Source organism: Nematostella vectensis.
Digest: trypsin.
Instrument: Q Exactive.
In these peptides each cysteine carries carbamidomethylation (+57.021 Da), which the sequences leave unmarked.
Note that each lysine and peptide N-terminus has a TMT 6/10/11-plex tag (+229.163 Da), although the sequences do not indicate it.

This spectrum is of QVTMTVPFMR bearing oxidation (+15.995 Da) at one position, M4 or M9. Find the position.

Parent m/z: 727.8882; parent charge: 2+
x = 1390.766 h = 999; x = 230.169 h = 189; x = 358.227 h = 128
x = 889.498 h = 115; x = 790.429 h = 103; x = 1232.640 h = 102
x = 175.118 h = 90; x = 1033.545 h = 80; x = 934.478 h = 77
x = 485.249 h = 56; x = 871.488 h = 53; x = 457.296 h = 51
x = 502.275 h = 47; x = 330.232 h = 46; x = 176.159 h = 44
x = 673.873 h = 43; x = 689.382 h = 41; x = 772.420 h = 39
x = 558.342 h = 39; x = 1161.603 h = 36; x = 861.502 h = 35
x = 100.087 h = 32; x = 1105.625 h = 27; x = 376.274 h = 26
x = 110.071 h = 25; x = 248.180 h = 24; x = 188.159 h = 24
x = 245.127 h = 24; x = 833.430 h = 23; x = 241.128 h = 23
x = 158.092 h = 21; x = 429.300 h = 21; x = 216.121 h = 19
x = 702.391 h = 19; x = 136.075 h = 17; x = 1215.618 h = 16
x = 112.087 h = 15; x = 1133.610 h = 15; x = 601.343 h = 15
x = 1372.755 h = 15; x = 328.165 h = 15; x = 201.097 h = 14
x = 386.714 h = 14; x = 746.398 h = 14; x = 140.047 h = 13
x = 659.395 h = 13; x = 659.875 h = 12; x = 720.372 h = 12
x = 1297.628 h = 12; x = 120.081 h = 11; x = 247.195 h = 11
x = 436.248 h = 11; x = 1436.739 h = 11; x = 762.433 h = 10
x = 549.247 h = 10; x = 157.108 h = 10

The signal assigned to b(4) at 689.382, b(5) at 790.429 and b(6) at 889.498 is compatible with M9 and not with M4. QVTMTVPFM(ox)R, with M9 as the site.

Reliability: very high
Annotated peaks: 112.087 immonium R-NH3; 120.081 immonium F; 157.108 y(1)-H2O; 158.092 y(1)-NH3; 175.118 y(1); 230.169 whole tag; 330.232 a(1); 358.227 b(1); 429.300 a(2); 457.296 b(2); 502.275 y(4)-CH4SO; 549.247 y(4)-NH3; 558.342 b(3); 601.343 y(5)-CH4SO; 689.382 b(4); 702.391 y(6)-CH4SO; 762.433 a(5); 772.420 b(5)-H2O; 790.429 b(5); 833.430 y(7)-CH4SO; 861.502 a(6); 871.488 b(6)-H2O; 889.498 b(6); 934.478 y(8)-CH4SO; 1033.545 y(9)-CH4SO; 1105.625 a(8); 1133.610 b(8)